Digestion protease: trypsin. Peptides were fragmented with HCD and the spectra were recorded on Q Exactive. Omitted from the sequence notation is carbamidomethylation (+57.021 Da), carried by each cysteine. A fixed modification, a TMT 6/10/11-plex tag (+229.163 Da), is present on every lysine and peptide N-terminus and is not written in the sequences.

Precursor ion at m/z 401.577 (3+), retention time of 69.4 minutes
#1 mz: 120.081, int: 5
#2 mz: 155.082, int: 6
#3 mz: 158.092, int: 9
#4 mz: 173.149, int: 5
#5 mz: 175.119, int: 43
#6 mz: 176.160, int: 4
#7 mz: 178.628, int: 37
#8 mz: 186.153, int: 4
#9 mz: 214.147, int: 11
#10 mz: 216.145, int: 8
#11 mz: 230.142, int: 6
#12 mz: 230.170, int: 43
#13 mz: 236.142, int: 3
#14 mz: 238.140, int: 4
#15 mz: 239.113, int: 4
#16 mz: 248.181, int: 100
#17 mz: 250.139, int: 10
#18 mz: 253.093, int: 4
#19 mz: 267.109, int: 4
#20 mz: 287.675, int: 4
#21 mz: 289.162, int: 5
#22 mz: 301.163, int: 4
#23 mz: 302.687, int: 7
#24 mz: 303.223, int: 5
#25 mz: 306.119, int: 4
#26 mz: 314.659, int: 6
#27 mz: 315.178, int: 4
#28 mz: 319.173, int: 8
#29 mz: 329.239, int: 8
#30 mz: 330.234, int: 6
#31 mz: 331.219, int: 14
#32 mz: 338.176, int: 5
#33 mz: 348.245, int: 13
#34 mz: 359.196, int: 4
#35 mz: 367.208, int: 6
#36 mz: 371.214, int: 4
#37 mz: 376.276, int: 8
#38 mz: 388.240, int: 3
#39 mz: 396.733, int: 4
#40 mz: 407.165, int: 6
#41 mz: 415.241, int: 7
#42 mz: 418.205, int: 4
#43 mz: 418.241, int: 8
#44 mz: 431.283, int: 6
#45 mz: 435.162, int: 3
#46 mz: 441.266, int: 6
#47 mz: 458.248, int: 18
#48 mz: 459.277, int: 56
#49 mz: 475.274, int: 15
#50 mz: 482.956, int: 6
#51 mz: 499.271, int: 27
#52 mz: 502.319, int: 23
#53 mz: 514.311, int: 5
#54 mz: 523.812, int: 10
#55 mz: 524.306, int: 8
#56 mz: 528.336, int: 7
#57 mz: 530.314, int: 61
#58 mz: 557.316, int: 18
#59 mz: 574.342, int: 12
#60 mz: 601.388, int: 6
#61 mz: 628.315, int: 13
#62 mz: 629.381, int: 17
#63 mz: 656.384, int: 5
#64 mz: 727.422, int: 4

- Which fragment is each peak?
  * 175.119 = y1
* 388.240 = y3
* 475.274 = y4
* 238.140 = y4 2+
* 574.342 = y5
* 287.675 = y5 2+
* 331.219 = b1
* 459.277 = b2
* 530.314 = b3
* 629.381 = b4
* 158.092 = y1-NH3
* 371.214 = y3-NH3
* 458.248 = y4-NH3
* 557.316 = y5-NH3
* 656.384 = y6-NH3
* 727.422 = y7-NH3
* 441.266 = b2-H2O
* 303.223 = a1
* 431.283 = a2
* 502.319 = a3
* 601.388 = a4
* 301.163 = int SGR
* 230.170 = intact tag

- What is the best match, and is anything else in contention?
  TQAVVSGRR (99%)